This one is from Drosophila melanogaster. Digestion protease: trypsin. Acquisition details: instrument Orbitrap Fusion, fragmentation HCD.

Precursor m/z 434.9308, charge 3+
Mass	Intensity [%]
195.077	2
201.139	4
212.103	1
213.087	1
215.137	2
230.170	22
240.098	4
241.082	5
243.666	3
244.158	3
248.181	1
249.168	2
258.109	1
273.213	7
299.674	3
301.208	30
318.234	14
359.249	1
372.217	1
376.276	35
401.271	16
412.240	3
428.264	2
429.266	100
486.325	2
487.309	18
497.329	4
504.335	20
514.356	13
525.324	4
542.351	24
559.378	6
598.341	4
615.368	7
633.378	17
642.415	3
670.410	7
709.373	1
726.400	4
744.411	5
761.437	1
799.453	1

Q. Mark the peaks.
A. 376.28 (y1), 504.34 (y2), 633.38 (y3), 761.44 (y4), 301.21 (b1), 429.27 (b2), 542.35 (b3), 670.41 (b4), 799.45 (b5), 359.25 (y1-NH3), 486.33 (y2-H2O), 487.31 (y2-NH3), 244.16 (y2-NH3 2+), 615.37 (y3-H2O), 744.41 (y4-NH3), 372.22 (y4-H2O 2+), 412.24 (b2-NH3), 525.32 (b3-NH3), 273.21 (a1), 401.27 (a2), 514.36 (a3), 642.42 (a4), 240.10 (QE-H2O internal), 258.11 (QE internal), 230.17 (cleaved tag)

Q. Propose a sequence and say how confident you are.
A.
- [+229.1629]-AQLQEQK[+229.1629] | confident